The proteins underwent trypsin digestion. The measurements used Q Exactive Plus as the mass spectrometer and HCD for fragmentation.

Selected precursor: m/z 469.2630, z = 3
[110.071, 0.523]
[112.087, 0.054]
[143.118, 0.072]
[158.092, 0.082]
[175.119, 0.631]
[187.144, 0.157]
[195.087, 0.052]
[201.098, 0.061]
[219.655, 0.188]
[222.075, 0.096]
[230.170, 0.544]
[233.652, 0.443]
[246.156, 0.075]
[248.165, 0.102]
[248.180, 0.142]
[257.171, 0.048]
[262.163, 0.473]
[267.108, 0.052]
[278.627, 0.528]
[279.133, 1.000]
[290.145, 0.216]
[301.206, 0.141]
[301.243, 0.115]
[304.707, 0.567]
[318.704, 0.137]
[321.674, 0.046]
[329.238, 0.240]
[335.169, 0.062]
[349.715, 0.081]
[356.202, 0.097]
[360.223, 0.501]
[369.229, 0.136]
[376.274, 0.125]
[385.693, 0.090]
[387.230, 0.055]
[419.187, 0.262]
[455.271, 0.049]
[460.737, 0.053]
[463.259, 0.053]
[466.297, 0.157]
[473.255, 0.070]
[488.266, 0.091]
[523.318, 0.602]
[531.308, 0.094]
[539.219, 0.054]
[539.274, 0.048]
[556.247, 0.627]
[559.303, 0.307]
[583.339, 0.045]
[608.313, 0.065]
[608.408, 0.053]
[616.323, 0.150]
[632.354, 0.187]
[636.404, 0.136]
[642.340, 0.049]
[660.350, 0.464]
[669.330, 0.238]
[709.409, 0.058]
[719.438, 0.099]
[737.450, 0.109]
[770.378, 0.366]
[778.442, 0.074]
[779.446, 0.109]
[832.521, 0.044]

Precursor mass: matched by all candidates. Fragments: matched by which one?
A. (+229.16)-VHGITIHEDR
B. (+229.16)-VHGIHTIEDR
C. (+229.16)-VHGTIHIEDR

(+229.16)-VHGITIHEDR (A).

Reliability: 99%
Annotated peaks:
175.119,y1
290.145,y2
419.187,y3
556.247,y4
278.627,y4^2
669.330,y5
335.169,y5^2
770.378,y6
385.693,y6^2
539.274,y9^2
329.238,b1
466.297,b2
233.652,b2^2
523.318,b3
262.163,b3^2
636.404,b4
318.704,b4^2
737.450,b5
369.229,b5^2
158.092,y1-NH3
539.219,y4-NH3
719.438,b5-H2O
360.223,b5-H2O^2
832.521,b6-H2O
301.243,a1
608.408,a4
463.259,precursor-H2O^3
195.087,internal HG
267.108,internal HE
110.071,imm. H
112.087,imm. R-NH3
230.170,tag ion